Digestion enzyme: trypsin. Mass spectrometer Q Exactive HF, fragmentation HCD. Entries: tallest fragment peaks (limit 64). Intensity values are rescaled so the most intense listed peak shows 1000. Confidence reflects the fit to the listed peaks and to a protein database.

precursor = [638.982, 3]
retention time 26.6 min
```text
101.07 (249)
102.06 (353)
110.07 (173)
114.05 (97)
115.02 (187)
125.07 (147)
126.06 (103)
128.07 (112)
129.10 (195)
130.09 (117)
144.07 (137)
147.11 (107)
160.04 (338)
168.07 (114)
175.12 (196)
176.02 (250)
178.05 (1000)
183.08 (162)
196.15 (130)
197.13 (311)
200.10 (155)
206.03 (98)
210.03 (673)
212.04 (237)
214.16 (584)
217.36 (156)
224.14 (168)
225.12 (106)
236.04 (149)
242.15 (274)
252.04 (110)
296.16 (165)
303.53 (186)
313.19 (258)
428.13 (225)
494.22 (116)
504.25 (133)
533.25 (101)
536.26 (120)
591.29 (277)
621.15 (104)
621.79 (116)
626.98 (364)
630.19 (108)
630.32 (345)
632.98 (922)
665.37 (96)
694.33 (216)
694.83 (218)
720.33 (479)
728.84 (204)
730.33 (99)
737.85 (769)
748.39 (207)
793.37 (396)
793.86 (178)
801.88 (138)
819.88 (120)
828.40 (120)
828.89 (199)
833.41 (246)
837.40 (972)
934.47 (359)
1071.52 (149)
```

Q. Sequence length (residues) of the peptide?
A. Residue count: 18.

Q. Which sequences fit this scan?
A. QLAQSSQTHTIESGNASR (0.99)

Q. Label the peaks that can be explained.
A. a1 at 101.07 | imm. E at 102.06 | imm. H at 110.07 | y1 at 175.12 | internal AQ at 200.10 | a2 at 214.16 | b2-H2O at 224.14 | b2-NH3 at 225.12 | b2 at 242.15 | b3-NH3 at 296.16 | b3 at 313.19 | y5 at 504.25 | b10-NH3 2+ at 533.25 | y10 2+ at 536.26 | y6 at 591.29 | parent-H2O 3+ at 632.98 | y13 2+ at 694.33 | y13 2+ isotope at 694.83 | y7 at 720.33 | y14-H2O 2+ at 728.84 | y14 2+ at 737.85 | y15-NH3 2+ at 793.37 | y15 2+ at 801.88 | y16-NH3 2+ at 828.89 | y8 at 833.41 | y16 2+ at 837.40 | y9 at 934.47 | y10 at 1071.52